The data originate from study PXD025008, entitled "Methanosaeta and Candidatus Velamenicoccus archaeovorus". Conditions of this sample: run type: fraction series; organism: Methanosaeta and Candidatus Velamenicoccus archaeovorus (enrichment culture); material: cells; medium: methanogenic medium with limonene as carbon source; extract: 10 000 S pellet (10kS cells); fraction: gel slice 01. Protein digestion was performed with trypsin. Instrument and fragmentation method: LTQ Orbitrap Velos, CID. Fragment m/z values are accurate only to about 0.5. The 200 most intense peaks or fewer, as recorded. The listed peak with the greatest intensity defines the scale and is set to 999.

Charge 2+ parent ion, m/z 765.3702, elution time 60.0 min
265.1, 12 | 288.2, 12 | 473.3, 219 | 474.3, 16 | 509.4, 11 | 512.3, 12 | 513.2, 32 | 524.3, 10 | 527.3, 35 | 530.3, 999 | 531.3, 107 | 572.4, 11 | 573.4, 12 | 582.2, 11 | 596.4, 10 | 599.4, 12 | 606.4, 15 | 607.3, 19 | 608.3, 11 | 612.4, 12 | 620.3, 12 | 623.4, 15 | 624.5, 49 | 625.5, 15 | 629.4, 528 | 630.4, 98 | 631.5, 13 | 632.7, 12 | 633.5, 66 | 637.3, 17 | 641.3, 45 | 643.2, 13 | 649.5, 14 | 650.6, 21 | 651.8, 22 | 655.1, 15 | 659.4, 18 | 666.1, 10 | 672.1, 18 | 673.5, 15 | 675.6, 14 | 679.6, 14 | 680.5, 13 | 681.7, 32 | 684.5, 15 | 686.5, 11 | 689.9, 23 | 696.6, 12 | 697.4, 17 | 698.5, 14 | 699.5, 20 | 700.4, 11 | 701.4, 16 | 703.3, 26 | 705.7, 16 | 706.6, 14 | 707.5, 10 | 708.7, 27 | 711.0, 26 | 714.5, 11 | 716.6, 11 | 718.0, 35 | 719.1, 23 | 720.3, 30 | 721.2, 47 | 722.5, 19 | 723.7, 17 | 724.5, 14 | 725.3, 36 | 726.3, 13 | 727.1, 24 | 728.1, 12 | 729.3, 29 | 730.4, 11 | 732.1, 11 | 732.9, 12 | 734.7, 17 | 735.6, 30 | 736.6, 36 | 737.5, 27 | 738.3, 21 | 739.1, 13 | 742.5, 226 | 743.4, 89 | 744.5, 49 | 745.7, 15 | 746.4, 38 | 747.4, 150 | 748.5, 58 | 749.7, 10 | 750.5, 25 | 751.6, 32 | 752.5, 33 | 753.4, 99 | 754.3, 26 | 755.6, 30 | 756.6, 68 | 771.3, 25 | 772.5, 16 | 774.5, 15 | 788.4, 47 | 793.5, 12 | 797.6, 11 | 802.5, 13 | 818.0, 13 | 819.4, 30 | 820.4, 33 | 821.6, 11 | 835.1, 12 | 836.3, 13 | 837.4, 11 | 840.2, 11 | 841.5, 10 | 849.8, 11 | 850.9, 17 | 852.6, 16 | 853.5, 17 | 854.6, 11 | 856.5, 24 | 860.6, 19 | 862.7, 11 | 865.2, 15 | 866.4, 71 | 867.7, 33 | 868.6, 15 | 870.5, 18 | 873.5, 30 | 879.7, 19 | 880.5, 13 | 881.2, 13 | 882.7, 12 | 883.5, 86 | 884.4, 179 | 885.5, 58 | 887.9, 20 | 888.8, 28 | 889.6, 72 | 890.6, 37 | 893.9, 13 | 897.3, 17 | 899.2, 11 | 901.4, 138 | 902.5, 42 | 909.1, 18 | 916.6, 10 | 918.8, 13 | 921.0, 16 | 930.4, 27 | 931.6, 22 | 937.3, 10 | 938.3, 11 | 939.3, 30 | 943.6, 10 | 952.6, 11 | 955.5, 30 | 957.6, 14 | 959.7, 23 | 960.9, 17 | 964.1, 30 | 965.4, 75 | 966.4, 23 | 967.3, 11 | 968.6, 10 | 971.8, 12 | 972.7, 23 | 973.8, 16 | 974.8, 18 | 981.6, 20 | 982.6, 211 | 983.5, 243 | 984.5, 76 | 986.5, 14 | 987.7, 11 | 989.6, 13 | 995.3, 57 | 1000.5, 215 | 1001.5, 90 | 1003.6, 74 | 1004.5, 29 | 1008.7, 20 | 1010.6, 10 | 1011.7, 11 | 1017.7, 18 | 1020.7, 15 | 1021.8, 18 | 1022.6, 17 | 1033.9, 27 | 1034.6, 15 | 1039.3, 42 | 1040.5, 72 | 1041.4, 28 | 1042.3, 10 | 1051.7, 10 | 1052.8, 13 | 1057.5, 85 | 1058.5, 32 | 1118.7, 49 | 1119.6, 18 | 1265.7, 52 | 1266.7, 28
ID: YTFDNFIVGPSNR (0.99)
Precursor mass error: -3.4 ppm | Explained intensity: 56% | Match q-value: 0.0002
Peak identities: 473.3 -> y4 | 530.3 -> y5 | 629.4 -> y6 | 742.5 -> y7 | 889.6 -> y8 | 1003.6 -> y9 | 1118.7 -> y10 | 1265.7 -> y11 | 527.3 -> b4 | 641.3 -> b5 | 788.4 -> b6 | 901.4 -> b7 | 1000.5 -> b8 | 1057.5 -> b9 | 513.2 -> y5-NH3 | 771.3 -> b6-NH3 | 883.5 -> b7-H2O | 884.4 -> b7-NH3 | 982.6 -> b8-H2O | 983.5 -> b8-NH3 | 1040.5 -> b9-NH3 | 873.5 -> a7 | 474.3 -> y4 isotope | 531.3 -> y5 isotope | 630.4 -> y6 isotope | 743.4 -> y7 isotope | 772.5 -> b6-NH3 isotope | 885.5 -> b7-NH3 isotope | 890.6 -> y8 isotope | 902.5 -> b7 isotope | 984.5 -> b8-NH3 isotope | 1001.5 -> b8 isotope | 1004.5 -> y9 isotope | 1041.4 -> b9-NH3 isotope | 1058.5 -> b9 isotope | 1119.6 -> y10 isotope | 1266.7 -> y11 isotope